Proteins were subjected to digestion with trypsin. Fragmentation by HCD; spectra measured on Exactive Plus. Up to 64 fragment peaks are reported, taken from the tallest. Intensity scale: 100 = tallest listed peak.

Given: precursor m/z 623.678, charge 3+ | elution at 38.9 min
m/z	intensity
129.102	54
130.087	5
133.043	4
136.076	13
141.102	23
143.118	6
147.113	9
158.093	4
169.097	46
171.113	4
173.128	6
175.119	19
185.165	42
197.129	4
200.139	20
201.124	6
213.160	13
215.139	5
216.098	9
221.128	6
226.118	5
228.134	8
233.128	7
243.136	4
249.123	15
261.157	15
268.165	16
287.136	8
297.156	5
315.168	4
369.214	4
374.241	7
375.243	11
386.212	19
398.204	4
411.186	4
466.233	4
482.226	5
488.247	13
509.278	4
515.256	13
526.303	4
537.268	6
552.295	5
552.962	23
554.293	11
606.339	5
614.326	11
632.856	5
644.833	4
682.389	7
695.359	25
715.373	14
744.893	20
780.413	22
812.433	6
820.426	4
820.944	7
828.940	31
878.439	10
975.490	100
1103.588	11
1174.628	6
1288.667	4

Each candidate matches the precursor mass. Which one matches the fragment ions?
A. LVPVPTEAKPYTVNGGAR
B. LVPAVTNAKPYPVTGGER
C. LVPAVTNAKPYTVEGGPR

C; LVPAVTNAKPYTVEGGPR. Matched b and y ions stand at 5 for A, 15 for B and 18 for C.

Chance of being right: 99%
Fragment annotation: 136.076 -> immonium Y; 141.102 -> int PA-CO; 143.118 -> int AV-CO; 158.093 -> y1-NH3; 169.097 -> int PA; 171.113 -> int AV; 173.128 -> int VT-CO; 175.119 -> y1; 185.165 -> a2; 197.129 -> int VP; 200.139 -> int AK; 201.124 -> int VT; 213.160 -> b2; 216.098 -> int TN; 268.165 -> int VPA; 287.136 -> int TNA; 297.156 -> int VTN-H2O; 315.168 -> int VTN; 369.214 -> int PAVT; 386.212 -> y4; 488.247 -> y9 2+; 515.256 -> y5; 552.295 -> y10 2+; 552.962 -> y16 3+; 554.293 -> int PAVTNA; 614.326 -> y6; 644.833 -> y12 2+; 695.359 -> y13 2+; 715.373 -> y7; 744.893 -> y14 2+; 780.413 -> y15 2+; 820.426 -> y16-NH3 2+; 828.940 -> y16 2+; 878.439 -> y8; 975.490 -> y9; 1103.588 -> y10; 1174.628 -> y11; 1288.667 -> y12